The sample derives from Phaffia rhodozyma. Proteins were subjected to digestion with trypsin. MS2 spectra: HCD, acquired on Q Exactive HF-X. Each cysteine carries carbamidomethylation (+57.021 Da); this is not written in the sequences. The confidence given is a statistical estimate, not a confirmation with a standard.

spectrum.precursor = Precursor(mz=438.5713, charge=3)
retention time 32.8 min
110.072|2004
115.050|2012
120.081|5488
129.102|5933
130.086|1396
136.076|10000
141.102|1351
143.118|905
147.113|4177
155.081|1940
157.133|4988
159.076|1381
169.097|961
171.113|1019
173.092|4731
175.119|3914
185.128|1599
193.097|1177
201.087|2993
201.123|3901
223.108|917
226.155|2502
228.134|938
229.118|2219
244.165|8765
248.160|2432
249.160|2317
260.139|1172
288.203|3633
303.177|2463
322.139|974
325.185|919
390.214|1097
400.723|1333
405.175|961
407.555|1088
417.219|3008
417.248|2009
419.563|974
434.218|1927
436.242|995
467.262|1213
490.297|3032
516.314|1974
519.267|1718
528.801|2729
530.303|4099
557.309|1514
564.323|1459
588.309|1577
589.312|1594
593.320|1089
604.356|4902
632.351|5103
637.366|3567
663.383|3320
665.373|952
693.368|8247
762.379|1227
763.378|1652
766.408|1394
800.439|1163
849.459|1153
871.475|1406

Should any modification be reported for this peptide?
Yes, the peptide has a diglycine remnant of ubiquitin on K3.

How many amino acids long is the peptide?
The peptide has 10 residues.

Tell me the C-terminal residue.
Arginine (R).

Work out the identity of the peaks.
175.12 (y1 +R) | 288.20 (y2 +L) | 417.25 (y3 +E) | 516.31 (y4 +V) | 663.38 (y5 +F) | 800.44 (y6 +H) | 400.72 (y6(2+)) | 871.48 (y7 +A) | 436.24 (y7(2+)) | 557.31 (y8(2+) +K[GG]) | 201.09 (b2 +AE) | 173.09 (a2) | 110.07 (immonium H) | 120.08 (immonium F)

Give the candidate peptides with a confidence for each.
AEK[GG]AHFVELR
How sure: 99%
Could also be: none in contention

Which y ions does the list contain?
y1, y2, y3, y4, y5, y6, y7 and y8.